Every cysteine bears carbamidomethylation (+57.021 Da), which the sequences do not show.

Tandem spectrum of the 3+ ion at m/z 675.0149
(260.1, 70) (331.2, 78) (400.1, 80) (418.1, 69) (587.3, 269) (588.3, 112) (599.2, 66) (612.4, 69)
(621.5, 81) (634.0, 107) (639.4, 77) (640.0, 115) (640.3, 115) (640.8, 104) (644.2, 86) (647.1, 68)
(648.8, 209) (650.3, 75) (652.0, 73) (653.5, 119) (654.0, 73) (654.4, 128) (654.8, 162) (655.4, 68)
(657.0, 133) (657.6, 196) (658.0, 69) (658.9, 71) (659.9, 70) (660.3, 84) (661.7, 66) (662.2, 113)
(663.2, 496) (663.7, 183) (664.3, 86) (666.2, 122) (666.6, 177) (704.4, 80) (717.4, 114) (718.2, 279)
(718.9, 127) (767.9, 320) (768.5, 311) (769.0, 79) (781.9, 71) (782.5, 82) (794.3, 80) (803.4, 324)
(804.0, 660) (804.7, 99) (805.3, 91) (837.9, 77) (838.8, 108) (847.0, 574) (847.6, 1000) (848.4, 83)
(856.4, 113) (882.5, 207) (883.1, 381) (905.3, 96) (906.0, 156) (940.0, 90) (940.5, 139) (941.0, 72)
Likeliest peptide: SGDASATELFELGAVMLRR (90%)
PTMs: none
Monoisotopic mass: 2022.0204 Da
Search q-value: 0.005
Measured neutral mass: 2022.023 Da
Order not shown by the fragments: S1-G2, A4-S5, E8-G13, A14-R19
Fragment matches: y15^2+ or b17^2+ = 847.0, y14^2+ = 803.4, y13^2+ = 767.9, y16^2+ = 882.5, b13^2+ = 640.0, y12^2+ = 717.4, y17^2+ = 940.0, b5-18 = 400.1, b3 = 260.1, b5 = 418.1

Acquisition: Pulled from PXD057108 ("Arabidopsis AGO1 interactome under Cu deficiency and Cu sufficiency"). The sample was sourced from Arabidopsis thaliana. Experimental condition: strain: Col-0; material: seedlings; time: 12 days growth; extract: Strep-Tactin affinity purification of TST-AGO1 complexes. Proteolysis: trypsin. Instrument: Orbitrap Fusion; fragmentation: CID. MS2 resolution: low (0.5 m/z tolerance).